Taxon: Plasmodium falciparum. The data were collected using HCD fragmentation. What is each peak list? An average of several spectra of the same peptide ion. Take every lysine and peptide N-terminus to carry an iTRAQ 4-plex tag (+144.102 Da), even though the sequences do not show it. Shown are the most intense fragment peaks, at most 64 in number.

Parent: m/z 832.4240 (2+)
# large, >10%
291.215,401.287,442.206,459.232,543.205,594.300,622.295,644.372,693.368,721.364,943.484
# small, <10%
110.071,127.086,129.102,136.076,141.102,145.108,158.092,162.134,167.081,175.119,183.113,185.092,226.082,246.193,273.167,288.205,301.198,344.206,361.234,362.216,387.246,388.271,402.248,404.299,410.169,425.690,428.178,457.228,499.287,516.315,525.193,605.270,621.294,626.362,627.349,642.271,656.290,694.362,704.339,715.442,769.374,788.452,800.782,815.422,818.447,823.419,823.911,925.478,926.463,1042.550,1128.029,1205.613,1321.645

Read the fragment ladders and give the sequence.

Taking the precursor at m/z 832.4240 with its charge of 2+, we get a neutral mass of 1662.833 Da.

y series, read from the C-terminus, starting from water plus a proton (19.018):
y1 175.119: +156.101 = R
y2 288.205: +113.086 = L/I
y3 401.287: +113.082 = L/I
y4 516.315: +115.028 = D
y5 644.372: +128.057 = Q
y ion 943.484: +299.112 = residues left unassigned
y ion 1042.550: +99.066 = V
y ion 1205.613: +163.063 = Y
Last y ion to MH+: 458.23 = a gap, perhaps Q + W, after taking off the terminal +144.10

b ladder as read from the N-terminus, with a proton (1.007) as the base:
b1 273.167: +272.160 = Q with the terminal +144.10
b2 344.206: +71.039 = A
b3 459.232: +115.026 = D
b4 622.295: +163.063 = Y
b5 721.364: +99.069 = V

These singly charged ions give only part of the sequence: QADYV(299.112 Da)QDLLR. L is written for L/I.

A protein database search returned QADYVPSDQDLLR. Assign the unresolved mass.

PSD weighs 299.112, for the gap of 299.112.
Peptide mass: 1662.833 Da (calculated).

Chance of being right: 99%
Fragment assignments:
imm Y	136.076
tag ion	145.108
y1-NH3	158.092
int(PS-H2O)	167.081
y1	175.119
int(PS)	185.092
b1	273.167
y2	288.205
b2	344.206
y3	401.287
int(PSDQ)	428.178
b3-NH3	442.206
b3	459.232
y4-NH3	499.287
y4	516.315
int(PSDQD)	543.205
y10-H2O^2+	594.300
b4-NH3	605.270
b4	622.295
y5-H2O	626.362
y5-NH3	627.349
y5	644.372
int(PSDQDL)	656.290
a5	693.368
a5 iso1	694.362
b5-NH3	704.339
b5	721.364
prec-H2O^2+	823.419
prec-NH3^2+	823.911
y8-H2O	925.478
y8-NH3	926.463
y8	943.484
y9	1042.550
y10	1205.613